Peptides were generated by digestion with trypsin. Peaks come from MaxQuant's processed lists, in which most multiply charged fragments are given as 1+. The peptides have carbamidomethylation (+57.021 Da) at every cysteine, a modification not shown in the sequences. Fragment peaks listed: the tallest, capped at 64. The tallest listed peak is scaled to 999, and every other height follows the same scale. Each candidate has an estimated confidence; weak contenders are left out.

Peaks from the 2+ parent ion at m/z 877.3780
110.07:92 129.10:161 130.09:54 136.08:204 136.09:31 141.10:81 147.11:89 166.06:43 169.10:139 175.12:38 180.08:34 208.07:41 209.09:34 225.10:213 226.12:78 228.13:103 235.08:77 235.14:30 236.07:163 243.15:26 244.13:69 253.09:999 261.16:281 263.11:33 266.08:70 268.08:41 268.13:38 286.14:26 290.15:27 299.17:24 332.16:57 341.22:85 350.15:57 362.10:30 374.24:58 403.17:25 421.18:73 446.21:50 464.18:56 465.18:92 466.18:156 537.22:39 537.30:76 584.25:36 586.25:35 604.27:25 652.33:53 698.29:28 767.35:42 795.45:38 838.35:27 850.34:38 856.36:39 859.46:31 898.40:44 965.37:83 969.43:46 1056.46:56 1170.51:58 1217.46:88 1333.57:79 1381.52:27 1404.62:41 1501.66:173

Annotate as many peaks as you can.
y_1 +K = 147.11, y_2 +N = 261.16, y_3 +I = 374.24, y_4 +Y = 537.30, y_5 +D = 652.33, y_6 +D = 767.35, y_7 +M = 898.40, y_8 +A = 969.43, y_9 +S = 1056.46, y_10 +N = 1170.51, y_11 +Y = 1333.57, y_12 +A = 1404.62, y_13 +P = 1501.66, b_2 +DH = 253.09, b_3 +P = 350.15, b_4 +A = 421.18, b_5 +Y = 584.25, b_6 +N = 698.29, b_8 +SA = 856.36, b_11 +MDD = 1217.46, y_1-H2O = 129.10, y_1-NH3 = 130.09, y_2-H2O = 243.15, y_2-NH3 = 244.13, b_2-H2O = 235.08, b_4-H2O = 403.17, b_8-H2O = 838.35, a_2 = 225.10, int PA-CO = 141.10, int PA = 169.10, int IN = 228.13, int MDD = 362.10, int PAYN = 446.21, int PAYNSA = 604.27, imm H = 110.07, imm Y = 136.08

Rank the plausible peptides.
DHPAYNSAMDDYINK (99%)

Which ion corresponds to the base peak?
m/z 253.09 = b_2; the first 2 residues (DH), charge 1+.

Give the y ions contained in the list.
y1, y2, y3, y4, y5, y6, y7, y8, y9, y10, y11, y12 and y13.

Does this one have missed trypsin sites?
Zero.